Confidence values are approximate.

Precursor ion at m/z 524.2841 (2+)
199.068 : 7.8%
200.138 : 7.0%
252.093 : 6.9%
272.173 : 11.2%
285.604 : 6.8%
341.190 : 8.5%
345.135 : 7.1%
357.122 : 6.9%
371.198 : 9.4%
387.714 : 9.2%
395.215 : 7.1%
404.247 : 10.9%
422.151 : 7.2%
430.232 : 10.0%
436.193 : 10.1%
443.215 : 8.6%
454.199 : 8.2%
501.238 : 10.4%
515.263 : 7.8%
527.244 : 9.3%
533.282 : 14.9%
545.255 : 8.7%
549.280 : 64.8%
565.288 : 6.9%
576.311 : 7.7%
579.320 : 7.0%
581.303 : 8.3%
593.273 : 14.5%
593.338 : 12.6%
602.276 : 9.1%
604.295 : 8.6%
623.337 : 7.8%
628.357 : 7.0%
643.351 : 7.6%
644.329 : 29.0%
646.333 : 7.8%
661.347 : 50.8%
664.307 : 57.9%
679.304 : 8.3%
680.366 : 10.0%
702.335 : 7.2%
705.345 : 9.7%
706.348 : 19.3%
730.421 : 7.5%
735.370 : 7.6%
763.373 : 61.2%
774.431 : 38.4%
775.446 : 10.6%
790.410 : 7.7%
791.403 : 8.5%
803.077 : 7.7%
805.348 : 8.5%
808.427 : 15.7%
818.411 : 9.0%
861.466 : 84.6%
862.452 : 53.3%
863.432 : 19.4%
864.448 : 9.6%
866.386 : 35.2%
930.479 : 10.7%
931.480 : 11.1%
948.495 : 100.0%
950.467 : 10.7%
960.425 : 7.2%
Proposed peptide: VSSLQESGLK
Posterior probability: 99%
Modifications: none; Molecular formula: C44H78N12O17; Calculated mass: 1046.5608 Da; Error: -6.8 ppm; Matched intensity: 34%; Bond coverage: 6 of 9; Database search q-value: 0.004; From protein: Filamin-A (FLNA, P21333); Location: 2337-2346; Neutral mass: 1046.554 Da; Peptide ends: one end was not made by the enzyme
Fragment assignments: 404.247 (y4), 533.282 (y5), 661.347 (y6), 774.431 (y7), 387.714 (y7++), 861.466 (y8), 948.495 (y9), 644.329 (b6), 930.479 (y9-H2O), 931.480 (y9-NH3), 345.135 (internal QES)

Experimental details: The sample originates from Homo sapiens. Sample details: material: esophagogastric junction tissue. The proteins underwent trypsin digestion. Note that the instrument was autoflex.